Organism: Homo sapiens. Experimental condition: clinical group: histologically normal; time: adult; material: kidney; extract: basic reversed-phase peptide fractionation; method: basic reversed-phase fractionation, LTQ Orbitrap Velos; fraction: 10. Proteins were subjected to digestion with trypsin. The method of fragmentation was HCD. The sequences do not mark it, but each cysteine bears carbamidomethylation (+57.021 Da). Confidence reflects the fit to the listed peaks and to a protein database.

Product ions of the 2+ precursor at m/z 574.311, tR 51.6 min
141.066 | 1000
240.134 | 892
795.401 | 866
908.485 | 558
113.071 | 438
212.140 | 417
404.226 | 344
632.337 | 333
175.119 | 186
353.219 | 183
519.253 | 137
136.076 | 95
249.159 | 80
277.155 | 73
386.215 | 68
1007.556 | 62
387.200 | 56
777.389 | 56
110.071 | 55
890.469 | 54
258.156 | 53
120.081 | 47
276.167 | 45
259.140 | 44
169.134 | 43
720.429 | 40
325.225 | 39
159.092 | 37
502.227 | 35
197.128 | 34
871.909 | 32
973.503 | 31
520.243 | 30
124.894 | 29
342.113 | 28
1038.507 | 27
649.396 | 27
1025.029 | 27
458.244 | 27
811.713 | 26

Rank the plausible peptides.
[Carbamyl]-PVIYIDQTR (0.99)

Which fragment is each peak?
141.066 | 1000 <b1>
240.134 | 892 <b2>
795.401 | 866 <y6>
908.485 | 558 <y7>
113.071 | 438 <a1>
212.140 | 417 <a2>
404.226 | 344 <y3>
632.337 | 333 <y5>
175.119 | 186 <y1>
353.219 | 183 <b3>
519.253 | 137 <y4>
136.076 | 95 <Imm-Y>
249.159 | 80 <IY-CO internal>
277.155 | 73 <IY internal>
386.215 | 68 <y3-H2O>
1007.556 | 62 <y8>
387.200 | 56 <y3-NH3>
777.389 | 56 <y6-H2O>
110.071 | 55 <none>
890.469 | 54 <y7-H2O>
258.156 | 53 <y2-H2O>
120.081 | 47 <none>
276.167 | 45 <y2>
259.140 | 44 <y2-NH3>
169.134 | 43 <none>
720.429 | 40 <none>
325.225 | 39 <a3>
159.092 | 37 <none>
502.227 | 35 <y4-NH3>
197.128 | 34 <none>
871.909 | 32 <none>
973.503 | 31 <b8>
520.243 | 30 <YIDQ internal>
124.894 | 29 <none>
342.113 | 28 <none>
1038.507 | 27 <none>
649.396 | 27 <none>
1025.029 | 27 <none>
458.244 | 27 <none>
811.713 | 26 <none>

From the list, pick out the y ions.
y1, y2, y3, y4, y5, y6, y7 and y8.

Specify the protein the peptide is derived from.
Amine oxidase [flavin-containing] B (MAOB, P27338), residues 234 to 242.

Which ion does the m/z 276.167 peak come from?
At m/z 276.167: y2, corresponding to the last 2 residues (TR), charge 1+.

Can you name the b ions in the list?
b1, b2, b3 and b8.